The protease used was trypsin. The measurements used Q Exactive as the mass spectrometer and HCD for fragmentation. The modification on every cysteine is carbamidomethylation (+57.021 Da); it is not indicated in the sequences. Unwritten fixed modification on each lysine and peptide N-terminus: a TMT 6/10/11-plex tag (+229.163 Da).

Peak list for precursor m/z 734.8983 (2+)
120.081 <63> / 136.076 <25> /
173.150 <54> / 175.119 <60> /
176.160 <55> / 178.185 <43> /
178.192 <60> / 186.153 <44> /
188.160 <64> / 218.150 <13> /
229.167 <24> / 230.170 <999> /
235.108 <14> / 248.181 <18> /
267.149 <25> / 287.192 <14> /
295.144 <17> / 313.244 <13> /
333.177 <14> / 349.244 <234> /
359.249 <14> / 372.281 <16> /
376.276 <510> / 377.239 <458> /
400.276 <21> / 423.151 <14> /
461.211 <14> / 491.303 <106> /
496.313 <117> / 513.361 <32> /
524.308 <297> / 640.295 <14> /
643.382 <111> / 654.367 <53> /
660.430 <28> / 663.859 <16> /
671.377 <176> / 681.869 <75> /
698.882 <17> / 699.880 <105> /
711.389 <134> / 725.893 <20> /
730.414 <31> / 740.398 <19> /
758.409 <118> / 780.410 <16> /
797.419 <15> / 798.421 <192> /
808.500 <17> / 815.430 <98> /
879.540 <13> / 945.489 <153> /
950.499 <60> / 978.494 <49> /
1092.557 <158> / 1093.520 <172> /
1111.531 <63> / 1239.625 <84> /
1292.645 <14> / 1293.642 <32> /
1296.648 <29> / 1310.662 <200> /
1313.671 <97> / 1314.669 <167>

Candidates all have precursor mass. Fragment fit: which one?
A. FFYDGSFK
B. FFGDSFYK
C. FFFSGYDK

C

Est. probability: 0.99
Peaks accounted for: y1 (376.276) | y2 (491.303) | y3 (654.367) | y4 (711.389) | y5 (798.421) | y6 (945.489) | y7 (1092.557) | b1 (377.239) | b2 (524.308) | b3 (671.377) | b4 (758.409) | b5 (815.430) | b6 (978.494) | b7 (1093.520) | y1-NH3 (359.249) | y5-H2O (780.410) | b4-H2O (740.398) | b5-H2O (797.419) | a1 (349.244) | a2 (496.313) | a3 (643.382) | a4 (730.414) | a6 (950.499) | prec-H2O^2+ (725.893) | internal FS (235.108) | internal FF-CO (267.149) | internal FF (295.144) | internal SGYD (423.151) | imm(F) (120.081) | imm(Y) (136.076) | cleaved tag (230.170)